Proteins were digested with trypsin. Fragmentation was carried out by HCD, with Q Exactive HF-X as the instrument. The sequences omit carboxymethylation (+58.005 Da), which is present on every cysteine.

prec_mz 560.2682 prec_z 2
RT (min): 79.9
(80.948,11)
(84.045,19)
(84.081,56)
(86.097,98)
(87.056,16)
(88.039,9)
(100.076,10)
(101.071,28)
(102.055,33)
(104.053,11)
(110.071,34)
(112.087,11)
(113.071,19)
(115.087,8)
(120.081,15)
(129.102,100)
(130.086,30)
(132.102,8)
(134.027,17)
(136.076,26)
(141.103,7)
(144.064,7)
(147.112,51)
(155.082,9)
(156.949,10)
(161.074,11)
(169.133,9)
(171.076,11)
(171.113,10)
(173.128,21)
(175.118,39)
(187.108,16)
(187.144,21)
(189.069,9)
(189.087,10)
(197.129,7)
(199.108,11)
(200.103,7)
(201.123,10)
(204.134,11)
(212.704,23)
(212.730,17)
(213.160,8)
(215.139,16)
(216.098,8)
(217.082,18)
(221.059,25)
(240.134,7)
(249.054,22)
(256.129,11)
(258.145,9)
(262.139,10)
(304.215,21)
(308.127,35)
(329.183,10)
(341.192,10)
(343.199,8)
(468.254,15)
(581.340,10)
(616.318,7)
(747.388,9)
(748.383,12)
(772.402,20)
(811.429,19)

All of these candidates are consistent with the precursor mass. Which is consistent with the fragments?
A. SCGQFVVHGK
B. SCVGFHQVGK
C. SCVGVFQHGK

Option C: SCVGVFQHGK. Per candidate, the matched b and y ions number 4 for A, 4 for B and 6 for C.

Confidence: 0.99
Matched peaks: y1 = 147.112, y2 = 204.134, y3 = 341.192, y5 = 616.318, y7 = 772.402, b2 = 249.054, y1-H2O = 129.102, y1-NH3 = 130.086, y2-NH3 = 187.108, a2 = 221.059, Imm-Q-NH3 = 84.045, Imm-K-NH3 = 84.081, Imm-Q = 101.071, Imm-H = 110.071, Imm-F = 120.081